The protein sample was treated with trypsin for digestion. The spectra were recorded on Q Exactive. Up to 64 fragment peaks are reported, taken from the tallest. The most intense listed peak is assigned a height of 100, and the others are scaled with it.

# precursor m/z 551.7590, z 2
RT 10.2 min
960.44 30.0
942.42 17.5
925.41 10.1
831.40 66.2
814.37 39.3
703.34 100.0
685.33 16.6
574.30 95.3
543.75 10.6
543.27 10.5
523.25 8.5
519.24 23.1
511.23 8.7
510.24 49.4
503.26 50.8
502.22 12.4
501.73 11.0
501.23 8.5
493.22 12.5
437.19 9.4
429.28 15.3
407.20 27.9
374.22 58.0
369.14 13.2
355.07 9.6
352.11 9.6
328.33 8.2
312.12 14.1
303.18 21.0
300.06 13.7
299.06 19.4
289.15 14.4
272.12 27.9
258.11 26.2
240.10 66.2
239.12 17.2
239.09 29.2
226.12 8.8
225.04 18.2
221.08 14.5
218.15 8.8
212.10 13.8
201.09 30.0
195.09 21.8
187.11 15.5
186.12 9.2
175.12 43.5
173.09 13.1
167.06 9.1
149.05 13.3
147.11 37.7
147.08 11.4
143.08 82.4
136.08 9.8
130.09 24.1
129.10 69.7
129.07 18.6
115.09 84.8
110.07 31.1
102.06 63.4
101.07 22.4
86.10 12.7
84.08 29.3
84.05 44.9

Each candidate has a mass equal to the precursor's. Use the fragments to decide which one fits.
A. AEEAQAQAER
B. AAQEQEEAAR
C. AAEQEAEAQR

The peptide is AAEQEAEAQR (C).

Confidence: very high, 99%
Peak assignments: 175.12 = y1, 303.18 = y2, 374.22 = y3, 503.26 = y4, 574.30 = y5, 703.34 = y6, 831.40 = y7, 960.44 = y8, 143.08 = b2, 272.12 = b3, 685.33 = y6-H2O, 814.37 = y7-NH3, 407.20 = y7-H2O++, 942.42 = y8-H2O, 115.09 = a2, 173.09 = int(AE-CO), 201.09 = int(AE), 240.10 = int(EQ-H2O), 258.11 = int(EQ), 84.05 = immonium E-H2O, 101.07 = immonium Q, 102.06 = immonium E